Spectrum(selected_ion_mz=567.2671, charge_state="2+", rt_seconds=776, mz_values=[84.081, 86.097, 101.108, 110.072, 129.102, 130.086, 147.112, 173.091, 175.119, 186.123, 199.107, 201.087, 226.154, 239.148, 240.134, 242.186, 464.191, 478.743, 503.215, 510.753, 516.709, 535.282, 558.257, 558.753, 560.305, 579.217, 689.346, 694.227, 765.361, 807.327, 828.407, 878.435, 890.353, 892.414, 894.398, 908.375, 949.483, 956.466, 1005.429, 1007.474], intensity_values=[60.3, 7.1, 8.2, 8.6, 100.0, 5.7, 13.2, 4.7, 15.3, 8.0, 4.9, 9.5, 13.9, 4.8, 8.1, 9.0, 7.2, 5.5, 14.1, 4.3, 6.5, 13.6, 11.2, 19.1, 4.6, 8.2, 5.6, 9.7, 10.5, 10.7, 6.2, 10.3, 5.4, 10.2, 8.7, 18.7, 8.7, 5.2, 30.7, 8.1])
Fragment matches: 175.119 -> y1 | 464.191 -> y3 | 579.217 -> y4 | 807.327 -> y6 | 908.375 -> y7 | 1005.429 -> y8 | 503.215 -> y8++ | 226.154 -> b2 | 101.108 -> a1 | 558.257 -> parent-H2O++ | 558.753 -> parent-NH3++ | 84.081 -> imm K-NH3 | 86.097 -> imm L/I
Putative peptide: KPTIDDC(+57.02)ER (99%)
Modifications: carbamidomethylation on C7
Chemical formula: C45H76N14O18S
Intensity explained: 43%
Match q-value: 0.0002
Order not shown by the fragments: I4-D5, C7-E8

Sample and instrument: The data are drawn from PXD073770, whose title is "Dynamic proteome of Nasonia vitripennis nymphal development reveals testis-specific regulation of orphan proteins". This sample is of Nasonia vitripennis origin. The protein sample was treated with trypsin for digestion. Instrument = Q Exactive HF.